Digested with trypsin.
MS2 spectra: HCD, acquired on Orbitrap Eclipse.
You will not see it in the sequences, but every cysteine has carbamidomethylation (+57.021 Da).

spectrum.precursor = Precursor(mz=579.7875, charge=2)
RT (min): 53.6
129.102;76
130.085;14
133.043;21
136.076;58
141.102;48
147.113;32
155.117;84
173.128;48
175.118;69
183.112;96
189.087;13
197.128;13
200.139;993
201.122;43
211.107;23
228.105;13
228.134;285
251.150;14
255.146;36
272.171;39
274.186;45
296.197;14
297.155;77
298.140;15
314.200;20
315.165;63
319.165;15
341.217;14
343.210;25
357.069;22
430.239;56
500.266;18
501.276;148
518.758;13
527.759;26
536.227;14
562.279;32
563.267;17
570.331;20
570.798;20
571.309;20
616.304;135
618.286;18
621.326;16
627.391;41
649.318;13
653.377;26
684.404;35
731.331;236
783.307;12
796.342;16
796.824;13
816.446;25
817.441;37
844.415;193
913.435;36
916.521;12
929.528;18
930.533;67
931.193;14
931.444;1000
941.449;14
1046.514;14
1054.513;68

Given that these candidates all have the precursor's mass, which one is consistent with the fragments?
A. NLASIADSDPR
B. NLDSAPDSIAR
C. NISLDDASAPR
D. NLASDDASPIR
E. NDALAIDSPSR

NISLDDASAPR, listed as C.

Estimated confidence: 99%
Fragment annotation:
175.118 y1+
272.171 y2+
343.210 y3+
430.239 y4+
501.276 y5+
616.304 y6+
731.331 y7+
844.415 y8+
931.444 y9+
228.134 b2+
315.165 b3+
255.146 y2-NH3+
913.435 y9-H2O+
211.107 b2-NH3+
297.155 b3-H2O+
298.140 b3-NH3+
200.139 a2+
173.128 internal IS-CO
183.112 internal IS-H2O
201.122 internal IS